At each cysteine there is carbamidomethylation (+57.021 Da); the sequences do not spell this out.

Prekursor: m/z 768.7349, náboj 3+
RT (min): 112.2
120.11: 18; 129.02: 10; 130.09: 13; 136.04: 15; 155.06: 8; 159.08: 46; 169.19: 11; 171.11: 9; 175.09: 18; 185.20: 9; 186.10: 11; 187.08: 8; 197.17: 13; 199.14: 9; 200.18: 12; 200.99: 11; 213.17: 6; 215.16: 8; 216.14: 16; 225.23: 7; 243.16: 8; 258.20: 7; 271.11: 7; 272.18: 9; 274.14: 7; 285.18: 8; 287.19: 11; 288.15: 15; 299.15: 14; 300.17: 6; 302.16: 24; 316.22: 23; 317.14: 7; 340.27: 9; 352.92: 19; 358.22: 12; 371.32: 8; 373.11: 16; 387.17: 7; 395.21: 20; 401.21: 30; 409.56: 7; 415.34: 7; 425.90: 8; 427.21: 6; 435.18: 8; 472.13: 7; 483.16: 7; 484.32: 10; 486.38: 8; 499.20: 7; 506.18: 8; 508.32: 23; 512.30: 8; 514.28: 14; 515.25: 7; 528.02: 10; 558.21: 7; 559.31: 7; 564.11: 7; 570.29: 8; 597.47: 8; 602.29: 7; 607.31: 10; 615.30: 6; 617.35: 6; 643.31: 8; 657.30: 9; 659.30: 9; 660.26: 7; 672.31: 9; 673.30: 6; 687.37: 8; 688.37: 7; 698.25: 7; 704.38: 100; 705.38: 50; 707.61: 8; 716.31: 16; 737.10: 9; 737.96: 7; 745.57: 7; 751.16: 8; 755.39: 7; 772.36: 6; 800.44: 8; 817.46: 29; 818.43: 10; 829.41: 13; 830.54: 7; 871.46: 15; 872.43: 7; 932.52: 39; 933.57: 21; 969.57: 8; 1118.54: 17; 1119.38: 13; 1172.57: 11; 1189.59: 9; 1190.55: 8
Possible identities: {"WEPGFVITGQAWDLPVLGYR": 0.99}
PTMs: none | Chemical formula: C111H158N26O28 | Calculated monoisotopic mass: 2303.1739 Da
Fragment annotation: imm F 120.11, imm Y 136.04, imm W 159.08, y1 175.09, a2 288.15, b2 316.22, y6++ 352.92, y3 395.21, y4 508.32, b10++ 558.21, y5 607.31, b5 617.35, y11++ 659.30, b6-H2O 698.25, y6 704.38, y6 iso1 705.38, b6 716.31, y7-NH3 800.44, y7 817.46, y7 iso1 818.43, b7 829.41, b7 iso1 830.54, y8 932.52, y8 iso1 933.57, y9 1118.54, y9 iso1 1119.38, y10-NH3 1172.57, y10 1189.59, y10 iso1 1190.55

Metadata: Proteins were digested with trypsin. Run on Orbitrap Fusion Lumos. Fragment tolerance: 0.5 m/z.